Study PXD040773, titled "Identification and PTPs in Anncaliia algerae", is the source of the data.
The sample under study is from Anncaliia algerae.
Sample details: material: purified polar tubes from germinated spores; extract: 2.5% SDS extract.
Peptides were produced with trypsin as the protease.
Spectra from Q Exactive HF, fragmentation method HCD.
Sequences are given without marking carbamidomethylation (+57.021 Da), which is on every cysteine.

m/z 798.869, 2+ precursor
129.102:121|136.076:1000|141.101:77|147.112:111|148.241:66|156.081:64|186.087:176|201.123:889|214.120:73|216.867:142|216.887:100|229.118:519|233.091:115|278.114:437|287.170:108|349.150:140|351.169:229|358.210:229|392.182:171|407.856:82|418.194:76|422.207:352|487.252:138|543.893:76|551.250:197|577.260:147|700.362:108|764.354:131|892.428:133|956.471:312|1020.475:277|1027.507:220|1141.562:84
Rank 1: DIYNAGAQNVEAGM[Oxidation]K, probability 99%
Intensity explained: 79%; Bond coverage: 8 of 14; Protein: Major facilitator superfamily (MFS) profile domain-containing protein (H312_02578, A0A059EZ85); Species: Anncaliia algerae; Order taken from the database: D1-I2, N4-A5, G6-Q8, N9-V10, G13-M14
Interpreted peaks: {"129.102": "y1-H2O", "136.076": "imm(Y)", "147.112": "y1", "186.087": "int NA", "201.123": "a2", "214.120": "int NV", "229.118": "b2", "278.114": "int YN", "287.170": "y3-CH4SO", "349.150": "int YNA", "351.169": "y3", "358.210": "y4-CH4SO", "392.182": "b3", "422.207": "y4", "487.252": "y5-CH4SO", "551.250": "y5", "577.260": "b5", "700.362": "y7-CH4SO", "764.354": "y7", "1020.475": "y10", "1141.562": "y12-CH4SO"}